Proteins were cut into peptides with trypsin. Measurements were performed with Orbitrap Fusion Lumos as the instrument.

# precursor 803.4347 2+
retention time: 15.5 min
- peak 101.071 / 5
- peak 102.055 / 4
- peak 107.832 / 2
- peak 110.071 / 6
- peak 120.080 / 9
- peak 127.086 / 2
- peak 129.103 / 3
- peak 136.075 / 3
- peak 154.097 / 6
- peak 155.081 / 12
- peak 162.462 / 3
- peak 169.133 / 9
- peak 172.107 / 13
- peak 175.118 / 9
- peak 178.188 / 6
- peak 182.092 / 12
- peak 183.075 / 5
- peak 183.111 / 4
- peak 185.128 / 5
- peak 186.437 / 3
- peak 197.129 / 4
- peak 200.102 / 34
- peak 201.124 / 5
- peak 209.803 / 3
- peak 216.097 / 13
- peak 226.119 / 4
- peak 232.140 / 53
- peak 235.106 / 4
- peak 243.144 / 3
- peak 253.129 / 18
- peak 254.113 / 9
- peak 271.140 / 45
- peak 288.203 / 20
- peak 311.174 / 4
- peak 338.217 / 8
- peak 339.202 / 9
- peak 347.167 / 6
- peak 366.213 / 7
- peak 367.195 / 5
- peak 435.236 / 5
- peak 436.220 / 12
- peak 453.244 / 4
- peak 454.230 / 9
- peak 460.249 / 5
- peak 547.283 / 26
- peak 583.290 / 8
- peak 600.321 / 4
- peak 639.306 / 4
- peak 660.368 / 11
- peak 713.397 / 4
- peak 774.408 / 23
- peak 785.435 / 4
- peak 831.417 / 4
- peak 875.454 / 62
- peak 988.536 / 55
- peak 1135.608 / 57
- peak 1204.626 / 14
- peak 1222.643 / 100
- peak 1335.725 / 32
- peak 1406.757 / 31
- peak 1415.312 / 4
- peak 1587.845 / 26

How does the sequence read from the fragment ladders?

The precursor at m/z 803.4347, charge 2+, has a neutral mass of 1604.855 Da.

Stepping through the y ions from the C-terminus, beginning from water plus a proton (19.018):
y1 175.118: +156.100 = R
y2 232.140: +57.022 = G
y3 347.167: +115.027 = D
y4 460.249: +113.082 = L/I
y5 547.283: +87.034 = S
y6 660.368: +113.085 = L/I
y7 774.408: +114.040 = N
y8 875.454: +101.046 = T
y9 988.536: +113.082 = L/I
y10 1135.608: +147.072 = F
y11 1222.643: +87.035 = S
y12 1335.725: +113.082 = L/I
y13 1406.757: +71.032 = A
Intact peptide (MH+) less the final y ion: 199.11 = possibly A + Q (order not shown)

b ladder as read from the N-terminus, with a proton (1.007) as the base:
b2 200.102: +199.095 = possibly A + Q (order not shown)
b3 271.140: +71.038 = A

Result: [199.095 Da]ALSFLTNLSLDGR, incomplete where a mass is shown. Read L as L or I.

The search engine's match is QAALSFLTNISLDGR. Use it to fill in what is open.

199.095: QA, 199.096 by calculation
Its calculated mass is 1604.852 Da, and the precursor gives 1604.855.

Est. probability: 0.99
Explained peaks: 101.071 is a1+; 120.080 is imm. F; 172.107 is a2+; 175.118 is y1+; 182.092 is b2-H2O+; 183.075 is b2-NH3+; 183.111 is internal LS-H2O; 185.128 is internal AL; 200.102 is b2+; 201.124 is internal LS; 216.097 is internal TN; 232.140 is y2+; 235.106 is internal SF; 243.144 is a3+; 253.129 is b3-H2O+; 254.113 is b3-NH3+; 271.140 is b3+; 347.167 is y3+; 366.213 is b4-H2O+; 367.195 is b4-NH3+; 453.244 is b5-H2O+; 454.230 is b5-NH3+; 460.249 is y4+; 547.283 is y5+; 660.368 is y6+; 713.397 is b7-H2O+; 774.408 is y7+; 875.454 is y8+; 988.536 is y9+; 1135.608 is y10+; 1204.626 is y11-H2O+; 1222.643 is y11+; 1335.725 is y12+; 1406.757 is y13+